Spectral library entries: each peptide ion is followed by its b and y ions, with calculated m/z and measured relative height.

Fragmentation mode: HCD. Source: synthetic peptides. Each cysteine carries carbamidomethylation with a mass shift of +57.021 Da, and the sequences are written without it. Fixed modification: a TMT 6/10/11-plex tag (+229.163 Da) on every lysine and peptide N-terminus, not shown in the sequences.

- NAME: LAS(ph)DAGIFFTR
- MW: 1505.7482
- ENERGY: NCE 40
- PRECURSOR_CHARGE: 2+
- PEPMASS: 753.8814
         m/z           RA   assignment
     175.119           60          y1+
     276.167           12          y2+
     343.254           54          b1+
     414.291           19          b2+
     570.303            9          y4+
     683.388            8          y5+
     740.409            9          y6+
     811.446          100          y7+
     824.375            6          b6+
     926.473           11          y8+

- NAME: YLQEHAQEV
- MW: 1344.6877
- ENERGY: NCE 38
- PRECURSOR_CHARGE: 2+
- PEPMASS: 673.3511
         m/z           RA   assignment
     118.086            7          y1+
     247.129            2          y2+
     375.187            2          y3+
     393.234           15          b1+
     450.742          100         b5++
     486.261           36         b6++
     506.318           21          b2+
     550.290           24         b7++
     583.283            3          y5+
     614.812            7         b8++
     634.376           34          b3+
     763.419           90          b4+
     900.478           15          b5+
     971.515            5          b6+

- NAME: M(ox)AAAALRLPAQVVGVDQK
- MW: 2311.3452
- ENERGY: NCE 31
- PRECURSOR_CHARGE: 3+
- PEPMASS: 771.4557
         m/z           RA   assignment
     376.276           21          y1+
     377.206           12          b1+
     388.229            1         y5++
     437.763            3         y6++
     448.243            5          b2+
     465.773           13         b7++
     504.334          100          y2+
     519.280            5          b3+
     522.315            6         b8++
     590.317            5          b4+
     606.360            3        b10++
     619.361           20          y3+
     635.372            6        y10++
     661.354            7          b5+
     670.390            9        b11++
     691.914            3        y11++
     718.430           11          y4+
     719.924           14        b12++
     769.458           20        b13++
     769.964           14        y12++
     774.438            4          b6+
     775.451           41          y5+
     797.969            8        b14++
     826.506            4        y13++
     847.503            9        b15++
     862.025            6        y14++
     874.520           27          y6+
     897.544           15        y15++
     905.016           68        b16++
     933.062           26        y16++
     968.581           47        y17++
     973.588           10          y7+
    1101.646            4          y8+
    1172.684            3          y9+
    1269.736           14         y10+
    1382.820            5         y11+